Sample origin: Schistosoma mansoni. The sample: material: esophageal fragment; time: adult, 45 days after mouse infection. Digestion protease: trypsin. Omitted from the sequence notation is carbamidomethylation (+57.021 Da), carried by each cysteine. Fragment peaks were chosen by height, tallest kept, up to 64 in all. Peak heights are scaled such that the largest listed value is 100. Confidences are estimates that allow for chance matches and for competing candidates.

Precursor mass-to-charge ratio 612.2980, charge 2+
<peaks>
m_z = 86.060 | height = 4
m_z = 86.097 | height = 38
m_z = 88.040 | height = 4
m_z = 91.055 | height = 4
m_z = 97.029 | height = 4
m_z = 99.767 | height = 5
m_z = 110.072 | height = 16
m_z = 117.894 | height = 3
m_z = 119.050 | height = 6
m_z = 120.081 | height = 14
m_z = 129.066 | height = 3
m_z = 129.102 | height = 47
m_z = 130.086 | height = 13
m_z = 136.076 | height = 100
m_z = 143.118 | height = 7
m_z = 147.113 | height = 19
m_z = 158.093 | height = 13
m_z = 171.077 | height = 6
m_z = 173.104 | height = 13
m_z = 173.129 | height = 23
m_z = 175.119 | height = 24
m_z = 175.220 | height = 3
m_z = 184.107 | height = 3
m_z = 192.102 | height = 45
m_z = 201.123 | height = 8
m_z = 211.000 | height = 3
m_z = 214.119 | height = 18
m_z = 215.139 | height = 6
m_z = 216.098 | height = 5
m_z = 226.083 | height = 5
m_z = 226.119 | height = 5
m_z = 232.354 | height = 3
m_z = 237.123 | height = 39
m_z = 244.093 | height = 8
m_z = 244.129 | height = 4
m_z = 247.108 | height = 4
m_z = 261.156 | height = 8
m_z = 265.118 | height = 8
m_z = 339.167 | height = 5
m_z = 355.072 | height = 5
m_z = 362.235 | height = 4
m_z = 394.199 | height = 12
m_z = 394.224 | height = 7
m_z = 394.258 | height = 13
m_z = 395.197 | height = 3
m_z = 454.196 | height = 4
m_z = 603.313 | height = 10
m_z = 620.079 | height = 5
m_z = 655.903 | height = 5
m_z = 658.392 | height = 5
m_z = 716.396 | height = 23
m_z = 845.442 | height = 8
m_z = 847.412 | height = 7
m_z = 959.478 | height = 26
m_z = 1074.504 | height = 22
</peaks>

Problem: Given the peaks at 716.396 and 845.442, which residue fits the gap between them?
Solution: The match is glutamate (E): gap 129.046, residue mass 129.043.

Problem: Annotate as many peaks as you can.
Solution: {"imm. L/I": 86.097, "imm. D": 88.040, "y1-H2O+": 129.102, "y1-NH3+": 130.086, "imm. Y": 136.076, "y1+": 147.113, "int(TN)": 216.098, "int(NE-H2O)": 226.083, "a2+": 237.123, "int(NE)": 244.093, "y2-NH3+": 244.129, "b2-H2O+": 247.108, "y2+": 261.156, "b2+": 265.118, "y5+": 603.313, "y6+": 716.396, "y7+": 845.442, "y8+": 959.478}

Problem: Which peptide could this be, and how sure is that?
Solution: YTNELNDLNK, firm, 99%

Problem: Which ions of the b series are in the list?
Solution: b2.

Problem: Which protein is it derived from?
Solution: GRIP domain-containing protein (A0A3Q0KDD5), residues 1176 to 1185 (shared; other genes: 1).

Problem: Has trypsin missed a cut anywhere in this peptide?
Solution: No.